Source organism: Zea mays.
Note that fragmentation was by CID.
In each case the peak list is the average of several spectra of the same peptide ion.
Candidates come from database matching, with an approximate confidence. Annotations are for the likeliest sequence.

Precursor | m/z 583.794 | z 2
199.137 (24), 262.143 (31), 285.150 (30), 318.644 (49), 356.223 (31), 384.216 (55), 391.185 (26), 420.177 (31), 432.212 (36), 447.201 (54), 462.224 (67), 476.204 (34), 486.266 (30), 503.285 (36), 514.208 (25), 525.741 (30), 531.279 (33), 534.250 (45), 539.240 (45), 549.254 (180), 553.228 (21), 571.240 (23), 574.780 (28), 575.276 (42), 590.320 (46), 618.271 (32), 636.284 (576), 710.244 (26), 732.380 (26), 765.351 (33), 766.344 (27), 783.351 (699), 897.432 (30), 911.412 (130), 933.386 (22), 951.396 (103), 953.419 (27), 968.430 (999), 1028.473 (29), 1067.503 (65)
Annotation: y2 (262.143), y3 (391.185), y4 (462.224), y5 (549.254), y6 (636.284), y6++ (318.644), y7 (783.351), y8 (911.412), y9 (968.430), y10 (1067.503), y10++ (534.250), b2 (199.137), b4 (384.216), b5 (531.279), y6-H2O (618.271), y7-H2O (765.351), y7-NH3 (766.344), y8-H2O++ (447.201), y9-NH3 (951.396), y9-NH3++ (476.204), y10-NH3++ (525.741), a4 (356.223), a5 (503.285), precursor-H2O++ (574.780), precursor-NH3++ (575.276), VGQ internal (285.150), GQFS internal (420.177), VGQF internal (432.212)
Proposed sequence: VVGQFSSAESR, probability 0.99
Modified residues: none; Chemical formula: C49H79N15O18; Theoretical neutral mass: 1165.5728 Da; Intensity explained: 91%